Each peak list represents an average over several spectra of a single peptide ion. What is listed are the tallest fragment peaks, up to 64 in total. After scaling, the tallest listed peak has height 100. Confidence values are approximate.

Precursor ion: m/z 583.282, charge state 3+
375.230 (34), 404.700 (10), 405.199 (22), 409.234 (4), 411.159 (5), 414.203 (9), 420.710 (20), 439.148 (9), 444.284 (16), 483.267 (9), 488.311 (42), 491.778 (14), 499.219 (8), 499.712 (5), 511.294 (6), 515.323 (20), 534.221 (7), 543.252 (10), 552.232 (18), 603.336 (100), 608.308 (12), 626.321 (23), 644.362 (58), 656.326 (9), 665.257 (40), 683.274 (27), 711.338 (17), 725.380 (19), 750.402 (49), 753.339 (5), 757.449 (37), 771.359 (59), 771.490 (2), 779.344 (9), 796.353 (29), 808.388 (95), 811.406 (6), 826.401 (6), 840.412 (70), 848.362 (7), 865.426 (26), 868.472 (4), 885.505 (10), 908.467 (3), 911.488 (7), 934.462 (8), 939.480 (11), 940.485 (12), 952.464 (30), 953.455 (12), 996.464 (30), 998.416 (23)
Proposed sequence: EDGHIMLSDFDLSLR
Est. probability: 0.99
Other candidates: none close
Mods: none
Calculated monoisotopic mass: 1746.8247 Da
Intensity explained: 41%
Bond coverage: 9 of 14
Order not fixed by the main ion series: E1-H4, S13-R15
Peak labels: 375.230 is y3+, 411.159 is a4+, 439.148 is b4+, 488.311 is y4+, 499.712 is b9++, 534.221 is b5-H2O+, 552.232 is b5+, 603.336 is y5+, 665.257 is b6-H2O+, 683.274 is b6+, 750.402 is y6+, 796.353 is b7+, 865.426 is y7+, 952.464 is y8+, 953.455 is y8+ M+1, 998.416 is b9+

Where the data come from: The biological material was derived from Zea mays. Ion dissociation was performed by CID.